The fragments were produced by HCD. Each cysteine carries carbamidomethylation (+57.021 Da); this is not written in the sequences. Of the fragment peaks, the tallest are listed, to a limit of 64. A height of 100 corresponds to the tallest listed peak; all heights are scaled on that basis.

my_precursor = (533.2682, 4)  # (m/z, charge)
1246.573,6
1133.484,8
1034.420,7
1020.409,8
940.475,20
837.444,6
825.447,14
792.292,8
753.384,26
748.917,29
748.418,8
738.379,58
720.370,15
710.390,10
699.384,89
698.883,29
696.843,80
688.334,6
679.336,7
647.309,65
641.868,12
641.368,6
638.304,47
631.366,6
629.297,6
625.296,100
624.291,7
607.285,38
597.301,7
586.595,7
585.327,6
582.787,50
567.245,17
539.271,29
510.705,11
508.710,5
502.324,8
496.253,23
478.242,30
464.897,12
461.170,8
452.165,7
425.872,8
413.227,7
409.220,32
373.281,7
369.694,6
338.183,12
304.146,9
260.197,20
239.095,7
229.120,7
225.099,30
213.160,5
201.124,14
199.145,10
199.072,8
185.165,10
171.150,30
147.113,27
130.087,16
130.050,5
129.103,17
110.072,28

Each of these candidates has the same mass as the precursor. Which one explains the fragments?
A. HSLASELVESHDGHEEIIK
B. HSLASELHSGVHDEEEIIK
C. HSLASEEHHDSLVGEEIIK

It's A: HSLASELVESHDGHEEIIK. b and y ions that find a matching peak: 24 for A, 17 for B and 13 for C.

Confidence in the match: confident
Assigned peaks: [(110.072, "Imm-H"), (129.103, "y1-H2O"), (130.087, "y1-NH3"), (147.113, "y1"), (185.165, "int LV-CO"), (201.124, "int SL"), (213.160, "int LV"), (225.099, "b2"), (229.120, "int VE"), (260.197, "y2"), (304.146, "b6-H2O++"), (338.183, "b3"), (369.694, "b7++"), (373.281, "y3"), (409.220, "b4"), (413.227, "y7++"), (464.897, "y12+++"), (478.242, "b5-H2O"), (496.253, "b5"), (502.324, "y4"), (539.271, "y9++"), (582.787, "y10++"), (586.595, "b16+++"), (597.301, "a6"), (607.285, "b6-H2O"), (624.291, "b17+++"), (625.296, "b6"), (631.366, "y5"), (638.304, "y11-H2O++"), (647.309, "y11++"), (688.334, "y12-NH3++"), (696.843, "y12++"), (720.370, "b7-H2O"), (738.379, "b7"), (753.384, "y13++"), (825.447, "y7"), (837.444, "b8"), (940.475, "y8")]